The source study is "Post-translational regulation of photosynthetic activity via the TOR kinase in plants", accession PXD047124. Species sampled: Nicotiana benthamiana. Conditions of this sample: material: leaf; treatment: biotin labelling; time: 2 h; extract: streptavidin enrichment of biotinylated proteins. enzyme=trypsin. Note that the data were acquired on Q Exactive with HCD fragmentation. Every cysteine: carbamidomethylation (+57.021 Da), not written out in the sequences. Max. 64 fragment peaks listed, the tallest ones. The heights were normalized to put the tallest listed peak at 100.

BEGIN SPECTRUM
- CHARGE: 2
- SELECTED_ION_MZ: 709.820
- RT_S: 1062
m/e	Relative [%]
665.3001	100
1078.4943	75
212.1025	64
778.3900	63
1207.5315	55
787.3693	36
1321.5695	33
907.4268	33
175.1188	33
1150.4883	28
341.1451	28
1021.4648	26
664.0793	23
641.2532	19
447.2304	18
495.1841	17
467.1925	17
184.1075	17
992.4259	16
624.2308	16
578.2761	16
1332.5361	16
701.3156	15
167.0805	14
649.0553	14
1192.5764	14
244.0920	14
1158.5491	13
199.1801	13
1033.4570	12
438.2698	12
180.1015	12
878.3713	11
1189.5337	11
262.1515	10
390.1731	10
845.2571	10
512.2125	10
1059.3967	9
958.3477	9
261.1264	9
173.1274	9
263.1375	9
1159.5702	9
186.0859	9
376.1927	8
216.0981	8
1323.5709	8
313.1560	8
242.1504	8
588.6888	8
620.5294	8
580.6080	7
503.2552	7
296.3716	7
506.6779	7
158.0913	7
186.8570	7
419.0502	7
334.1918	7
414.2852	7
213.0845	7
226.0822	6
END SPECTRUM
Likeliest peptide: PNEGNEISMANSR
Certainty: 99%
Theoretical neutral mass: 1417.6256 Da
Cleavages seen: 12 of 12
Peptide ends: one end was not made by the enzyme
Residues the ladder does not order: none
Fragment matches: y1 +R at 175.1188 | y2 +S at 262.1515 | y3 +N at 376.1927 | y4 +A at 447.2304 | y5 +M at 578.2761 | y6 +S at 665.3001 | y7 +I at 778.3900 | y8 +E at 907.4268 | y9 +N at 1021.4648 | y10 +G at 1078.4943 | y11 +E at 1207.5315 | y12 +N at 1321.5695 | b2 +PN at 212.1025 | b3 +E at 341.1451 | b5 +GN at 512.2125 | b6 +E at 641.2532 | y1-17 at 158.0913 | y11-18 at 1189.5337 | b5-17 at 495.1841 | b6-17 at 624.2308 | a2 at 184.1075 | a3 at 313.1560 | prec-17(2+) at 701.3156 | AN internal at 186.0859 | NE-28 internal at 216.0981 | NE-18 internal at 226.0822 | NE internal at 244.0920